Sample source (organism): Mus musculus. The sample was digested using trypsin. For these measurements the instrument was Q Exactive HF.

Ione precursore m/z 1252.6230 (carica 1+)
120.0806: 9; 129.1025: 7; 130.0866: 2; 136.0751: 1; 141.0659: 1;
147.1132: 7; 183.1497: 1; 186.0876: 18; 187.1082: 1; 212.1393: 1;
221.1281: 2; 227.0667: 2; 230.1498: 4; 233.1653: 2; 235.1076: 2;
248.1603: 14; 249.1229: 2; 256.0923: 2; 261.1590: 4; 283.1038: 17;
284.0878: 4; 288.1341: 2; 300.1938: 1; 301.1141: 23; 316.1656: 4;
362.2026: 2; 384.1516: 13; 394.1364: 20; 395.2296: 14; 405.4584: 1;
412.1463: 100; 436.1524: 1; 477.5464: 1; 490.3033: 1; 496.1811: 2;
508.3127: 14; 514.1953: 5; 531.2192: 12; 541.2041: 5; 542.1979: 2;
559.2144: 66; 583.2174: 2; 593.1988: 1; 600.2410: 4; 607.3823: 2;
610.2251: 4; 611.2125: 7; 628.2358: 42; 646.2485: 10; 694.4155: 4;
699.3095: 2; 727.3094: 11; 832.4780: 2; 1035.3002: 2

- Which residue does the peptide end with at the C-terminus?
  Lysine, written K.

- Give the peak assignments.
  y1	147.1132
y2	248.1603
y3	395.2296
y4	508.3127
y5	607.3823
y6	694.4155
b2	227.0667
b3	284.0878
b4	412.1463
b5	559.2144
b6	646.2485
y1-18	129.1025
y2-18	230.1498
y4-18	490.3033
b5-18	541.2041
b6-18	628.2358
b7-18	727.3094
a3	256.0923
a4	384.1516
a5	531.2192
internal GQ	186.0876
internal SV	187.1082
internal FT-28	221.1281
internal LF-28	233.1653
internal FS	235.1076
internal FT	249.1229
internal LF	261.1590
internal SVL	300.1938
internal DGQ	301.1141
imm. F	120.0806

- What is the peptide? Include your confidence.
    (-17.03)-QDGQFSVLFTK, 0.99

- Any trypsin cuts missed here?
  No missed sites.

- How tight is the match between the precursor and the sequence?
  Compared with the calculated m/z (1252.6208), the error amounts to +1.7 ppm.

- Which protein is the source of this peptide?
  Alpha-2-HS-glycoprotein (AHSG, P12763, Bos taurus), residues 121 to 131.